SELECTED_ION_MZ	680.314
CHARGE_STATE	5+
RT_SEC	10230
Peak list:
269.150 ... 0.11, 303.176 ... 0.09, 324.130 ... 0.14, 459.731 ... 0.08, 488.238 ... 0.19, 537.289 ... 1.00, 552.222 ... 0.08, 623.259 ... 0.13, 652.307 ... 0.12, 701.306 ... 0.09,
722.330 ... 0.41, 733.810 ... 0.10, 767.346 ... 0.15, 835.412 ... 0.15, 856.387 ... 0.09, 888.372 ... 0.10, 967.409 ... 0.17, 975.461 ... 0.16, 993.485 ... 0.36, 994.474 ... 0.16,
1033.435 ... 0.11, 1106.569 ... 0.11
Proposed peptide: DAHPMAVLTGLVGAMSAFYHDAM[Oxidation]DIDDPHQR
Confidence: probable, 90%
PTMs: oxidation on M23; Monoisotopic mass: 3396.5326 Da; Backbone bonds with an ion: 13 of 30; Protein: Citrate synthase (gltA, Q1LKG8); Position in protein: 132-162; Protein's organism: Cupriavidus metallidurans
Interpreted peaks:
- 303.176: y2+
- 537.289: y4+
- 269.150: y4++
- 652.307: y5+
- 767.346: y6+
- 888.372: y14++
- 967.409: y16++
- 324.130: b3+
- 552.222: b5+
- 623.259: b6+
- 722.330: b7+
- 835.412: b8+
- 993.485: b10+
- 1106.569: b11+
- 459.731: b9-H2O++
- 975.461: b10-H2O+
- 488.238: b10-H2O++

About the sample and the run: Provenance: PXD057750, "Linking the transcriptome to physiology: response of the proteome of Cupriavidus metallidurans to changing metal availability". Organism of origin: Cupriavidus metallidurans CH34. The sample: medium: Tris-buffered mineral salt medium with sodium gluconate. The digestion used trypsin. MS2 spectra: HCD, acquired on Orbitrap Exploris 480.